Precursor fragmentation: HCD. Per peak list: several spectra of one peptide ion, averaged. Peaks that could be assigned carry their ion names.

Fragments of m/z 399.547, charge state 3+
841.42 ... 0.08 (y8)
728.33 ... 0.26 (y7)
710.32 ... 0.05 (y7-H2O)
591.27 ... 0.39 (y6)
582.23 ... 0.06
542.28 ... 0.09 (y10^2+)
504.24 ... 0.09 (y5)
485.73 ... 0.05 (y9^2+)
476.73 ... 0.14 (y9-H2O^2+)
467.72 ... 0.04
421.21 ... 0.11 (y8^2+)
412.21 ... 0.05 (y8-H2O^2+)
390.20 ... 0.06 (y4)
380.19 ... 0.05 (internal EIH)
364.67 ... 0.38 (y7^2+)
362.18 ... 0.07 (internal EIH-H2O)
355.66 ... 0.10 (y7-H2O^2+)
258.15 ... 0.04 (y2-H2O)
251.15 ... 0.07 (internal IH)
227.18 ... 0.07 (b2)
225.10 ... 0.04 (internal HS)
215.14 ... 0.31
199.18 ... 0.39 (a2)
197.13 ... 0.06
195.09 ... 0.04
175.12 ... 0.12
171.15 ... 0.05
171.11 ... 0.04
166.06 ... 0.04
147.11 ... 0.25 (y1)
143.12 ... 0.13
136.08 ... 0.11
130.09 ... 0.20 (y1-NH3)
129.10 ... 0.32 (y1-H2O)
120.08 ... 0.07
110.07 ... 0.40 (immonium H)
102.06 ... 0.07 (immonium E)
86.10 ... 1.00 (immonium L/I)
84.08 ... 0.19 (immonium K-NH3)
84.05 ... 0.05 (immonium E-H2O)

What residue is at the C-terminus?
Lysine (K)

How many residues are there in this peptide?
Peptide length = 11 residues.

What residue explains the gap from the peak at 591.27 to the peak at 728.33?
With a residue mass of 137.06, histidine (H) matches the gap of 137.06.

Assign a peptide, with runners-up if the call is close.
LLEIHSNGGEK (near certain)

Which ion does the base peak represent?
The ion immonium L/I accounts for m/z 86.10: the immonium ion of leucine or isoleucine.

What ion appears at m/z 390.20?
The m/z 390.20 peak is y4, meaning the last 4 residues (GGEK), charge 1+.